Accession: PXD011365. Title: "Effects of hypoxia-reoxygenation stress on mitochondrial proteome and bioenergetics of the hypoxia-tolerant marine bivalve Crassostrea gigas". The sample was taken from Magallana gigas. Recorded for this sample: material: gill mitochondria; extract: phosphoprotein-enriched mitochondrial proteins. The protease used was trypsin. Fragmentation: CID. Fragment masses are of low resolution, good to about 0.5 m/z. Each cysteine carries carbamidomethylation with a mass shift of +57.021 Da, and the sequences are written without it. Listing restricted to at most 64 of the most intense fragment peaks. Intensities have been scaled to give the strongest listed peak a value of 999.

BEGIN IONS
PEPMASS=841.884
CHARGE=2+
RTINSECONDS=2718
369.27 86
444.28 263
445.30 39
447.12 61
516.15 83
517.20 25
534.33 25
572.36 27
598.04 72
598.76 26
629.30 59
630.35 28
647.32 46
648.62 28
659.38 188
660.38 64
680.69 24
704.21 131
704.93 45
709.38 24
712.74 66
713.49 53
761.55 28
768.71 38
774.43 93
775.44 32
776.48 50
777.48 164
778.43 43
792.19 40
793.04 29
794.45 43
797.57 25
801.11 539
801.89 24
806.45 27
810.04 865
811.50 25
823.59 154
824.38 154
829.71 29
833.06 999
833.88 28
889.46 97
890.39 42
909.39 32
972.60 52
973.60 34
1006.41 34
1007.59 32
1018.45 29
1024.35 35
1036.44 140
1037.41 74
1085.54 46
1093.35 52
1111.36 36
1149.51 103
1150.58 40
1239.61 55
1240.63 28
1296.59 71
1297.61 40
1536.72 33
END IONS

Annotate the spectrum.
b3-H2O 369.27, y4 444.28, b4-H2O 516.15, b4 534.33, y5 572.36, b5-H2O 629.30, b5 647.32, y6 659.38, y6 M+1 660.38, y7 774.43, y7 M+1 775.44, b6-H2O 776.48, y13++ 777.48, b6 794.45, prec-H2O++ 833.06, y8 889.46, y8 M+1 890.39, b7 909.39, b8-H2O 1006.41, y9-H2O 1018.45, b8 1024.35, y9 1036.44, y9 M+1 1037.41, b9-H2O 1093.35, b9 1111.36, y10 1149.51, y10 M+1 1150.58, b10 1239.61, b10 M+1 1240.63, y11 1296.59, y11 M+1 1297.61

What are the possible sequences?
EEQFLM[+15.9949]DDSKPAEK (prob. 99%)

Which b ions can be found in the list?
b4, b5, b6, b7, b8, b9 and b10.

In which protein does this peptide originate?
Uncharacterized protein (CGI_10006577, K1RC37), residues 594 to 607; number of other genes with the same peptide: 6.

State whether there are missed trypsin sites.
It has none.